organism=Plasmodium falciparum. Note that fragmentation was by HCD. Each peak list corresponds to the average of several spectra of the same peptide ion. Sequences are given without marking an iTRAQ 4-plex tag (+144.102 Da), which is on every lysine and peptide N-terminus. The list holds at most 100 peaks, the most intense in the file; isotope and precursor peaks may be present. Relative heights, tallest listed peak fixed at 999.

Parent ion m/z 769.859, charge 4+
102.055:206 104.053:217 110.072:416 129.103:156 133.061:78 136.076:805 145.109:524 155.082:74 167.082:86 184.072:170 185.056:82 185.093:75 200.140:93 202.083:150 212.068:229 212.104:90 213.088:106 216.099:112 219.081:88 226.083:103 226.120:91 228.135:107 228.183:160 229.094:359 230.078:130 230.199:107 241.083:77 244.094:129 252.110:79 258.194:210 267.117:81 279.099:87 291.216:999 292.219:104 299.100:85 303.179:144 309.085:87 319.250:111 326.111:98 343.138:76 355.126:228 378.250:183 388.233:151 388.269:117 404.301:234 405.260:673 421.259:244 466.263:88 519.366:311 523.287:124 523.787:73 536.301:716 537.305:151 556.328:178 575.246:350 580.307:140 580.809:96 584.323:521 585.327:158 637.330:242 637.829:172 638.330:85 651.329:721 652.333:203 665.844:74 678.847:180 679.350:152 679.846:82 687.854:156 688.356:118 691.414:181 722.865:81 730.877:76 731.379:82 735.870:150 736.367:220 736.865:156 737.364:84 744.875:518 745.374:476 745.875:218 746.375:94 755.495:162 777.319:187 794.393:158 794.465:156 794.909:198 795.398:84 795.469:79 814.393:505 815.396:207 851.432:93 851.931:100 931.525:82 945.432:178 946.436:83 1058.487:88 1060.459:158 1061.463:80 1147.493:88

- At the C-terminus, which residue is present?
  Lysine, i.e. K.

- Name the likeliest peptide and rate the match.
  {"IYYPIHNNNTNVNNNSDMYDMNK": 0.99}

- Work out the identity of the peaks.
  291.216 is y1, 405.260 is y2, 536.301 is y3, 651.329 is y4, 814.393 is y5, 945.432 is y6, 1060.459 is y7, 1147.493 is y8, 258.194 is b1, 421.259 is b2, 584.323 is b3, 794.465 is b5, 931.525 is b6, 466.263 is b6++, 523.287 is b7++, 580.307 is b8++, 637.330 is b9++, 687.854 is b10++, 744.875 is b11++, 851.432 is b13++, 388.233 is y2-NH3, 678.847 is b10-H2O++, 735.870 is b11-H2O++, 736.367 is b11-NH3++, 230.199 is a1, 556.328 is a3, 184.072 is internal-NS-H2O, 202.083 is internal-NS, 216.099 is internal-NT, 229.094 is internal-NN, 252.110 is internal-HN, 279.099 is internal-YD, 343.138 is internal-NNN, 104.053 is Imm-M, 110.072 is Imm-H, 136.076 is Imm-Y, 145.109 is intact tag, 292.219 is y1 iso1, 523.787 is b7++ iso1, 537.305 is y3 iso1, 580.809 is b8++ iso1, 585.327 is b3 iso1, 637.829 is b9++ iso1, 638.330 is b9++ iso2, 652.333 is y4 iso1, 679.350 is b10-H2O++ iso1, 679.846 is b10-H2O++ iso2, 688.356 is b10++ iso1, 736.865 is b11-NH3++ iso1, 737.364 is b11-NH3++ iso2, 745.374 is b11++ iso1, 745.875 is b11++ iso2, 746.375 is b11++ iso3, 795.469 is b5 iso1, 815.396 is y5 iso1, 851.931 is b13++ iso1, 946.436 is y6 iso1, 1061.463 is y7 iso1

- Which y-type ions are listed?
  y1, y2, y3, y4, y5, y6, y7 and y8.